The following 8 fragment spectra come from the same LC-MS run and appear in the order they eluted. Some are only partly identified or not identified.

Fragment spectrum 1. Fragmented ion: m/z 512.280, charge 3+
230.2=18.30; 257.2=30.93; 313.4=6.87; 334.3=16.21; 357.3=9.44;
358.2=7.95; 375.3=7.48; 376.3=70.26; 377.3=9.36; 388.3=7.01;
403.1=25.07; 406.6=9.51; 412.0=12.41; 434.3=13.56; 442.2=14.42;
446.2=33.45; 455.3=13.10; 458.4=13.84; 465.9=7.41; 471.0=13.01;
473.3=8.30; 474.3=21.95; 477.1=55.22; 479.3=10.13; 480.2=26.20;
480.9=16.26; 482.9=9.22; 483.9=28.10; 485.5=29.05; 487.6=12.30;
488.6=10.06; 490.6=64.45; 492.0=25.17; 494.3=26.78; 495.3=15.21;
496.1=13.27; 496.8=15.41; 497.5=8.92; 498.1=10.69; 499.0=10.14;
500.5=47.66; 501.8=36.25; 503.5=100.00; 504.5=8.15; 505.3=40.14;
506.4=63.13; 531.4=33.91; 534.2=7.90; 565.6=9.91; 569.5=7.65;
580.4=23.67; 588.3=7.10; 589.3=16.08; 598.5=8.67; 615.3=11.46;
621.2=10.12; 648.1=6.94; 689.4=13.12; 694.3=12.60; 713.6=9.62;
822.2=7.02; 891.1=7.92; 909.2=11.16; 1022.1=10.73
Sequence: (+229.16)-EN(+0.98)GYQSLHK(+229.16) [very likely]
Ions assigned: y2 2+ at 257.2; y4 2+ at 357.3; y1 at 376.3; y1 isotope at 377.3; b5 2+ at 412.0; a2 at 446.2; b6 2+ at 455.3; b2 at 474.3; precursor-H2O 3+ at 506.4; b3 or y7 2+ at 531.4; y8 2+ at 589.3; b4 at 694.3; y4 at 713.6; b5 at 822.2

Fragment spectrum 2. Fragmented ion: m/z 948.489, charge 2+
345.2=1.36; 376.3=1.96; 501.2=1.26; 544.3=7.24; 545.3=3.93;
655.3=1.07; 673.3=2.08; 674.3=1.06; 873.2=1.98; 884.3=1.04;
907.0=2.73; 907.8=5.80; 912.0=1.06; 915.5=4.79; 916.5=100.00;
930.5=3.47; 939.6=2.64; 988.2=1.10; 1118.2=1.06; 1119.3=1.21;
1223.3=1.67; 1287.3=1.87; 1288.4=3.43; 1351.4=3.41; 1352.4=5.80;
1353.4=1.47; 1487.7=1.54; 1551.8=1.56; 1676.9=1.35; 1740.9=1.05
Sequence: (+229.16)-DGVM(+15.99)EMNSIEPAK(+229.16) with an M+1 precursor [toss-up] / (+229.16)-DGVMEM(+15.99)NSIEPAK(+229.16) with an M+1 precursor [long shot] / (+229.16)-DGVM(+15.99)EMN(+0.98)SIEPAK(+229.16) [long shot]
Ions assigned (best match): b1 at 345.2; y1 at 376.3; b3 at 501.2; y3 at 544.3; y4 at 673.3; y4 isotope at 674.3; b10 at 1351.4

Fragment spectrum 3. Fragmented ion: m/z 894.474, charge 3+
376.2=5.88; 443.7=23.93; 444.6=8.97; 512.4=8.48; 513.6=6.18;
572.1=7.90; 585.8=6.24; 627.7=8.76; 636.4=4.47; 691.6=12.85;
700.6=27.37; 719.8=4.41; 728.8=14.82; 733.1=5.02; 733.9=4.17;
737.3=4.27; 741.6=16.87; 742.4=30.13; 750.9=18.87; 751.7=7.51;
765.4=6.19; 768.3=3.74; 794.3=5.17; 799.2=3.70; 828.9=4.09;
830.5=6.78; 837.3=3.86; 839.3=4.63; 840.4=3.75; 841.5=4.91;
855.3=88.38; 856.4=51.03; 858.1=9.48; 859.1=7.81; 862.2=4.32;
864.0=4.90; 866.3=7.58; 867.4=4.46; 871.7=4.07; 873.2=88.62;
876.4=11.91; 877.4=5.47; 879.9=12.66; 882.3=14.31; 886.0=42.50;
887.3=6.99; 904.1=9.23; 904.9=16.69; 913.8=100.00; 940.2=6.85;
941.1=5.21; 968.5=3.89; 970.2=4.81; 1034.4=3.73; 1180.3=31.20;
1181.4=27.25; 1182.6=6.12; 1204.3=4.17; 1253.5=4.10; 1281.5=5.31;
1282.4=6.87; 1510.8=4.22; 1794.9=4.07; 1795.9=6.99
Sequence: (+229.16)-RGEQADHFTQTPLDPGSQVLVR with an M+1 precursor [near certain]
Ions assigned: b6 2+ at 443.7; b7 2+ at 512.4; b3 at 572.1; b8 2+ at 585.8; b9 2+ at 636.4; b10 2+ at 700.6; b11-H2O 2+ at 741.6; b11 2+ at 750.9; b12 2+ at 799.2; y8-H2O at 837.3; y8 at 855.3; y8 isotope at 856.4; b6 at 886.0; b14-H2O 2+ at 904.1; b14 2+ at 913.8; y9 at 970.2; y11 at 1180.3; y11 isotope at 1181.4; y12 at 1281.5; y14 at 1510.8; y16 at 1794.9

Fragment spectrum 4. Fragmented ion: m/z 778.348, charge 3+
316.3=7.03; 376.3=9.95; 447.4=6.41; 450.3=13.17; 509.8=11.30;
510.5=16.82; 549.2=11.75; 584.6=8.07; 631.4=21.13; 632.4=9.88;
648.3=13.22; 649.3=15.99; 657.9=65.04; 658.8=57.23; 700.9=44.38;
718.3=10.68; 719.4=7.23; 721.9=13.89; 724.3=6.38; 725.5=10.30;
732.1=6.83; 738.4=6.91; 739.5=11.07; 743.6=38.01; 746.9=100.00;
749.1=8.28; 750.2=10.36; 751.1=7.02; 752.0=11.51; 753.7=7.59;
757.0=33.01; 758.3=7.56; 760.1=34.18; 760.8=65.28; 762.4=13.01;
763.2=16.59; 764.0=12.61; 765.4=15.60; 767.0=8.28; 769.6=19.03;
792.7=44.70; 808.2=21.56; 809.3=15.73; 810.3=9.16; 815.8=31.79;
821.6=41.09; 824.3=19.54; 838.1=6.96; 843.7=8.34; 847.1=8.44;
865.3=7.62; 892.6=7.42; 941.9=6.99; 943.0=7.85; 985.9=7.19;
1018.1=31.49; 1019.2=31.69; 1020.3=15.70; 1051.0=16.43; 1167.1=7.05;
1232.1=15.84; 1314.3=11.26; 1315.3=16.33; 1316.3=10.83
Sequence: (+229.16)-LYC(+57.02)EEDQM(+15.99)PIC(+57.02)VVC(+57.02)DR with an M+1 precursor [likely]
Ions assigned: y3 at 450.3; y8 2+ at 509.8; y4 at 549.2; y5-NH3 at 631.4; y5-NH3 isotope at 632.4; y5 at 648.3; b8 2+ at 657.9; b10 2+ at 763.2; y12 2+ at 769.6; y6 at 808.2; b12 2+ at 892.6; b13 2+ at 941.9

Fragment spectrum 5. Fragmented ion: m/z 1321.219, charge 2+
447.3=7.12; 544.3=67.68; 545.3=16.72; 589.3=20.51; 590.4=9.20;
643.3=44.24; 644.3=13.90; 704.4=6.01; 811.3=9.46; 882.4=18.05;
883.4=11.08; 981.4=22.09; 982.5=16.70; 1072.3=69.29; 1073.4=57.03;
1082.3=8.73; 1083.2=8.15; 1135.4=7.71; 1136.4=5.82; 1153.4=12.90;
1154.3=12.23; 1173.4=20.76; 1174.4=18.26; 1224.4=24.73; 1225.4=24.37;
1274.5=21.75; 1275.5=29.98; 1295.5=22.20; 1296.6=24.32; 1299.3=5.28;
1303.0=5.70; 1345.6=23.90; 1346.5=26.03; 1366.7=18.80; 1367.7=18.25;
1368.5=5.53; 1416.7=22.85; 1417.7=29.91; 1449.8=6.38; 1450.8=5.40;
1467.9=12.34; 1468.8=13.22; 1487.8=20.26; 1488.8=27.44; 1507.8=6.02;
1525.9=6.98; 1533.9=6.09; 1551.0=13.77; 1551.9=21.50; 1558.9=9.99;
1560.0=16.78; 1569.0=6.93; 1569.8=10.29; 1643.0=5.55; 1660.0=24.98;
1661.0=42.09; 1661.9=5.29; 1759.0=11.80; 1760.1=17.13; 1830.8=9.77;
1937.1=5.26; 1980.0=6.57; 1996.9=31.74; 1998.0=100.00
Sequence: (+229.16)-QADVPAAVTAAAATTPAAEDAAAK(+229.16) with an M+1 precursor [near certain]
Ions assigned: y2 at 447.3; b3 at 544.3; b3 isotope at 545.3; y4 at 589.3; y4 isotope at 590.4; b4 at 643.3; b4 isotope at 644.3; y5 at 704.4; b6 at 811.3; b7 at 882.4; b7 isotope at 883.4; b8 at 981.4; b8 isotope at 982.5; y9 at 1072.3; y9 isotope at 1073.4; b9 at 1082.3; b10-H2O at 1135.4; b10-H2O isotope at 1136.4; b10 at 1153.4; y10 at 1173.4; y10 isotope at 1174.4; b11 at 1224.4; y11 at 1274.5; b12 at 1295.5; y12 at 1345.6; b13 at 1366.7; b13 isotope at 1367.7; y13 at 1416.7; b14-H2O at 1449.8; b14 at 1467.9; b14 isotope at 1468.8; y14 at 1487.8; b15-H2O at 1551.0; y15 at 1558.9; b15 at 1569.0; y16-NH3 at 1643.0; y16 at 1660.0; y17 at 1759.0; b19 at 1937.1; y20-H2O at 1980.0; y20 at 1998.0

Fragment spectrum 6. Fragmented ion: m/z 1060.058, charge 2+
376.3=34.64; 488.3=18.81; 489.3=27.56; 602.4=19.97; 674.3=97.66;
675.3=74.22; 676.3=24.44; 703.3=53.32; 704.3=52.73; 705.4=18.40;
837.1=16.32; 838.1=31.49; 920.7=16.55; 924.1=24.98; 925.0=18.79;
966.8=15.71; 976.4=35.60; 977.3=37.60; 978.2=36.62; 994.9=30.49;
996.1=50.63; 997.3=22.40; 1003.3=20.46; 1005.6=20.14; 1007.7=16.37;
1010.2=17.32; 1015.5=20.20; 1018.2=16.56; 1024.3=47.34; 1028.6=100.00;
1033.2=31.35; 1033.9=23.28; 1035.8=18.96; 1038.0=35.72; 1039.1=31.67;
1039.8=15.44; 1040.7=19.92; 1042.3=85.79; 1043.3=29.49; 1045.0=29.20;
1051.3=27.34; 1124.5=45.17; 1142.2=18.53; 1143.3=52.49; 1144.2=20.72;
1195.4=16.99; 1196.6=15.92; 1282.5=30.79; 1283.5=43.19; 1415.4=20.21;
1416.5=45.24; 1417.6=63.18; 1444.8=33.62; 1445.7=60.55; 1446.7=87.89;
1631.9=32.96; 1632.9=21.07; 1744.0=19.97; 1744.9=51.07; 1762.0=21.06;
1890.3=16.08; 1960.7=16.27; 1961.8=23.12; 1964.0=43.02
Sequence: (+229.16)-EEADYSAFGTDTLIK(+229.16) with an M+1 precursor [near certain]
Ions assigned: y1 at 376.3; b2 at 488.3; y2 at 489.3; y3 at 602.4; b4 at 674.3; y4 at 703.3; y7 at 976.4; precursor-NH3 2+ at 1051.3; b8-H2O at 1124.5; y11 at 1444.8

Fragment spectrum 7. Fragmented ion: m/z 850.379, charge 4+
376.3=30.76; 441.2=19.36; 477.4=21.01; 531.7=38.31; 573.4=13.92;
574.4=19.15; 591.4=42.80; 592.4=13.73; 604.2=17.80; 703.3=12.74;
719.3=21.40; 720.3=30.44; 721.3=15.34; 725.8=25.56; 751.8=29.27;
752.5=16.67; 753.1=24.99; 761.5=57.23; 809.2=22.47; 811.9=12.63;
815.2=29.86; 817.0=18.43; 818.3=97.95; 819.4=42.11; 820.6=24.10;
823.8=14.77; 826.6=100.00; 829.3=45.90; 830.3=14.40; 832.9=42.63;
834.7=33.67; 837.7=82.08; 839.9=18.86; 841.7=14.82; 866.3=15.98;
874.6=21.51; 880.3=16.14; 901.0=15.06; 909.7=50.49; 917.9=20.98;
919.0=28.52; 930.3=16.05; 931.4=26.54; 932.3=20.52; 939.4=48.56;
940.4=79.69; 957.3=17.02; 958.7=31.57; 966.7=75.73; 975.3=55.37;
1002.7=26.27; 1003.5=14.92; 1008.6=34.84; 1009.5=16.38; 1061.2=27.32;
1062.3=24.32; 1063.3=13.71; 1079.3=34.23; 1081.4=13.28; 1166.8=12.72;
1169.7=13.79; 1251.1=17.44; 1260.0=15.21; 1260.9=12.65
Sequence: (+229.16)-TC(+57.02)IDVNEC(+57.02)DLNSNIC(+57.02)M(+15.99)FGEC(+57.02)ENTK(+229.16) with an M+1 precursor [very likely]
Ions assigned: y1 at 376.3; y2 at 477.4; y3 at 591.4; y3 isotope at 592.4; b3 at 604.2; y4-NH3 at 703.3; b4 at 719.3; y4 at 720.3; y4 isotope at 721.3; b5 at 818.3; b5 isotope at 819.4; y12 2+ at 874.6; y5 at 880.3; y13 2+ at 917.9; b14 2+ at 939.4; y14 2+ at 975.3; b17 2+ at 1166.8

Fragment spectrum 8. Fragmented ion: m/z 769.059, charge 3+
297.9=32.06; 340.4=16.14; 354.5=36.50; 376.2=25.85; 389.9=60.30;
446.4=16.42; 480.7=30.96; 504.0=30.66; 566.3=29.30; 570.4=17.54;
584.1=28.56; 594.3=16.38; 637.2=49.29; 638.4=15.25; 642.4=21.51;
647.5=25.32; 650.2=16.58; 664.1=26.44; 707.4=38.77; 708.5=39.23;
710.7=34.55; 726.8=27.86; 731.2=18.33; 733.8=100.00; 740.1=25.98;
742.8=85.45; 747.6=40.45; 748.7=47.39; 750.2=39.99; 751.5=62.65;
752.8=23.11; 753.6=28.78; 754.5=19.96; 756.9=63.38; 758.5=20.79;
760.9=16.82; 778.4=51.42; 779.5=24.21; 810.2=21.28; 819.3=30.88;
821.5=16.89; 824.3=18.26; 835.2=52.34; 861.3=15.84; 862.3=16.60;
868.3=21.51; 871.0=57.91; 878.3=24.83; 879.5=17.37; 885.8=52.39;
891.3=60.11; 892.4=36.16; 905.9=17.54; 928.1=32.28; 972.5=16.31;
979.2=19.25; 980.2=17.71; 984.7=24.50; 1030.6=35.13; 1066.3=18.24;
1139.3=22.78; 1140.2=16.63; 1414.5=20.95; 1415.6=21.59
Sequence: (+229.16)-IHN(+0.98)LALNC(+57.02)C(+57.02)TQLADLYR [toss-up] / (+229.16)-IHNLALN(+0.98)C(+57.02)C(+57.02)TQLADLYR [toss-up]
Too few site-determining ions to place the modification firmly.
Ions assigned (best match): b7 2+ at 504.0; y4 at 566.3; y9 2+ at 570.4; b8 2+ at 584.1; y5 at 637.2; y10 2+ at 650.2; b9 2+ at 664.1; y11 2+ at 707.4; b4 at 708.5; y6 at 750.2; b11 2+ at 778.4; b12 2+ at 835.2; y7-NH3 or b13-H2O 2+ at 861.3; y7 at 878.3; b14 2+ at 928.1; b15 2+ at 984.7; b16 2+ at 1066.3

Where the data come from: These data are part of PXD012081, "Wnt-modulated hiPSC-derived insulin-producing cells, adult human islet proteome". Origin (species): Homo sapiens. Cells and islets lysed, FASP digestion, TMT 11-plex labelling, offline basic pH reversed-phase fractionation into 12 fractions; nanoLC (Accucore C18, 2.5 h gradient) on Orbitrap Fusion with multi-notch SPS-MS3 quantification. The sample: run type: fraction series; material: hiPSC-derived pancreatic endocrine cells and adult pancreatic islets (mixed in TMT pool); extract: basic pH reversed-phase peptide fraction. The protease used was trypsin. Fragmentation: CID; instrument: Orbitrap Fusion. Fragments were measured at unit resolution, so match them within 0.5 m/z.